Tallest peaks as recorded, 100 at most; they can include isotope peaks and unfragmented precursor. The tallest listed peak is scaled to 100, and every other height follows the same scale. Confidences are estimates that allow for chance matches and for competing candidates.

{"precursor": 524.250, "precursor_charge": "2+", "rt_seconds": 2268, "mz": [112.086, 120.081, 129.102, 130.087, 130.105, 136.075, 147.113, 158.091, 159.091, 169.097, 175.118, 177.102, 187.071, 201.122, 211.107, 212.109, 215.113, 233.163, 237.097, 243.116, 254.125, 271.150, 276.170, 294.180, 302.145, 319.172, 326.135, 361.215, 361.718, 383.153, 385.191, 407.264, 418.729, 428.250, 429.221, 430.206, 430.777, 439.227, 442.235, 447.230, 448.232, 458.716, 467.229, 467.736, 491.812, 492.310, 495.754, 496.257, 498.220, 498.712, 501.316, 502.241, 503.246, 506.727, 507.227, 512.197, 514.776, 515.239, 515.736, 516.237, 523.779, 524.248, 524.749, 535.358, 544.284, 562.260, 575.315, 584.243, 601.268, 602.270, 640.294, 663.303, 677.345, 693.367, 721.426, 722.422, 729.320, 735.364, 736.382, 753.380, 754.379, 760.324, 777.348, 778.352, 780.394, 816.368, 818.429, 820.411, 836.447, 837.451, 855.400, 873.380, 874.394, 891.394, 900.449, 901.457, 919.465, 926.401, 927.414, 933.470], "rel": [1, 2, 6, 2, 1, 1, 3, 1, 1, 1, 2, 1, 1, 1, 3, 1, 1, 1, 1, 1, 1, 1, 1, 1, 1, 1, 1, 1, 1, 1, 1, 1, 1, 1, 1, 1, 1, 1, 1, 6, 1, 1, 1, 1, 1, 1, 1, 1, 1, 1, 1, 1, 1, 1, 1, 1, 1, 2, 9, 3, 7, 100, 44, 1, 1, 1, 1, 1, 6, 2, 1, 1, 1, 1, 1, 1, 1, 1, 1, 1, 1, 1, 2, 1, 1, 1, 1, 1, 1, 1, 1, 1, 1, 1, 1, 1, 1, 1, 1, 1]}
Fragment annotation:
175.118 y1 +R
319.172 y3 +SG
447.230 y4 +Q
562.260 y5 +D
663.303 y6 +T
777.348 y7 +N
467.229 y8 2+ +R
271.150 b2 +NR
385.191 b3 +N
601.268 b5 +TD
729.320 b6 +Q
816.368 b7 +S
873.380 b8 +G
158.091 y1-NH3
215.113 y2-NH3
302.145 y3-NH3
429.221 y4-H2O
430.206 y4-NH3
760.324 y7-NH3
458.716 y8-NH3 2+
254.125 b2-NH3
584.243 b5-NH3
515.239 precursor-H2O 2+
515.736 precursor-NH3 2+
524.248 precursor 2+
112.086 Imm-R-NH3
448.232 y4 13C
516.237 precursor-NH3 2+ 13C
524.749 precursor 2+ 13C
602.270 b5 13C
778.352 y7 13C
Shortlist:
  NRNTDQSGR [99%]
Modifications: none; Elemental formula: C38H66N18O17; Calculated mass: 1046.4853 Da; Intensity explained: 78%; Bonds covered: 8 of 8; Neutral mass: 1046.485 Da; Stretches of unproven order: none

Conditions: The data were collected using HCD fragmentation. The sample consists of synthetic peptides.